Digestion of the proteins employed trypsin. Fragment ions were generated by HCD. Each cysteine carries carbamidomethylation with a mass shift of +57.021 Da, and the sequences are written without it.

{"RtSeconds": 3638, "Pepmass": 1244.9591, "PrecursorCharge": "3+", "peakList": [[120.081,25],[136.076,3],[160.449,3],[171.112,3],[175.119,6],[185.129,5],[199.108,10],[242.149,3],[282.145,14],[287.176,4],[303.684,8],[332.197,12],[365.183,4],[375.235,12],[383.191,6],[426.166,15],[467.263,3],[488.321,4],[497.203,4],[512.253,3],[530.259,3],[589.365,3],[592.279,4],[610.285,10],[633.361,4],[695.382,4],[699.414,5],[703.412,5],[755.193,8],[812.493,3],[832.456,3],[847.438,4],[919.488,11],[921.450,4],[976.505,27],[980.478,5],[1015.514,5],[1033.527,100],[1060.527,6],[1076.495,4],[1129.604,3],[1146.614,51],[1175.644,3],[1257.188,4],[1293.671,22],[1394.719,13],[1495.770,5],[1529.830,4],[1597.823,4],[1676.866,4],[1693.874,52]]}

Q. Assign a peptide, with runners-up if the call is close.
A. LAFYDLQEADLDKEFQLPTTTFIGGSENTLSLR
Reliability: 0.99

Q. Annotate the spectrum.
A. 175.119 -> y1, 375.235 -> y3, 488.321 -> y4, 589.365 -> y5, 703.412 -> y6, 832.456 -> y7, 919.488 -> y8, 976.505 -> y9, 1033.527 -> y10, 1146.614 -> y11, 1293.671 -> y12, 1394.719 -> y13, 1495.770 -> y14, 1693.874 -> y16, 847.438 -> y16++, 185.129 -> b2, 332.197 -> b3, 610.285 -> b5, 980.478 -> b8, 1015.514 -> y10-H2O, 1129.604 -> y11-NH3, 1676.866 -> y16-NH3, 592.279 -> b5-H2O, 1060.527 -> b18-NH3++, 171.112 -> internal IG, 199.108 -> internal PT, 242.149 -> internal LQ, 426.166 -> internal FYD, 497.203 -> internal AFYD, 120.081 -> immonium F, 136.076 -> immonium Y

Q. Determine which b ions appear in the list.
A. b2, b3, b5 and b8.